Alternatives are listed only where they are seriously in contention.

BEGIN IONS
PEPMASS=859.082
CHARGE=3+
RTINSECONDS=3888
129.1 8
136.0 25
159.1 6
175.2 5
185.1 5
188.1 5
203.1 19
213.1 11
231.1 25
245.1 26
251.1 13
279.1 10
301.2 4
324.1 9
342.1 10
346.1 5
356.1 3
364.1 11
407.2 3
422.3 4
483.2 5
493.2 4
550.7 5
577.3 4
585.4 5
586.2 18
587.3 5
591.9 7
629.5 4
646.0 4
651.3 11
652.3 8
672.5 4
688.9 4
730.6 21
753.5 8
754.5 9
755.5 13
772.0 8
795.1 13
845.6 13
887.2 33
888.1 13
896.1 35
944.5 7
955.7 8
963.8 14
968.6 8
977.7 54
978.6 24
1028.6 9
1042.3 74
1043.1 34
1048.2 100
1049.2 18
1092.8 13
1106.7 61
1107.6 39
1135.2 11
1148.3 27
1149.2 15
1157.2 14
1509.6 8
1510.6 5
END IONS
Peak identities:
b17 2+	1042.3
b18 2+	1106.7
b16 2+	977.7
b15 2+	896.1
b15-H2O 2+	887.2
b19-H2O 2+	1148.3
y2-H2O	245.1
immonium Y	136.0
b12 2+	730.6
b5-NH3	586.2
b19 2+	1157.2
b13 2+	795.1
b14 2+	845.6
y3	364.1
b19 3+	772.0
b16-H2O 2+	968.6
b8	944.5
b5-H2O	585.4
b5-NH3 13C	587.3
b9 2+	550.7
y3-H2O	346.1
y4	493.2
b3	407.2
Top candidate: HRLVPLLDRPFDETTYEETED
P(correct): 0.98
Alternative assignments: none found
Modified residues: none; Molecular formula: C113H171N29O40; Calculated mass: 2574.2238 Da; Intensity explained: 47%; Bonds covered: 11 of 20; Taxon: Homo sapiens; Precursor neutral mass: 2574.224 Da

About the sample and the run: Sample source (organism): Homo sapiens. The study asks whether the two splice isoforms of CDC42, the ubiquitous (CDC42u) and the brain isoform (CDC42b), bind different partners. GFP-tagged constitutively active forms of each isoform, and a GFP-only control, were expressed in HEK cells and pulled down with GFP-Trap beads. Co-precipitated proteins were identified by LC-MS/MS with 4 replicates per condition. Conditions of this sample: strain: HEK; material: cell lysate; extract: GFP-Trap immunoprecipitation, on-bead trypsin/LysC digest; time: 2 days after transfection. Protein digestion was performed with trypsin. Spectra from Orbitrap Fusion, fragmentation method HCD. Fragment tolerance: 0.5 m/z.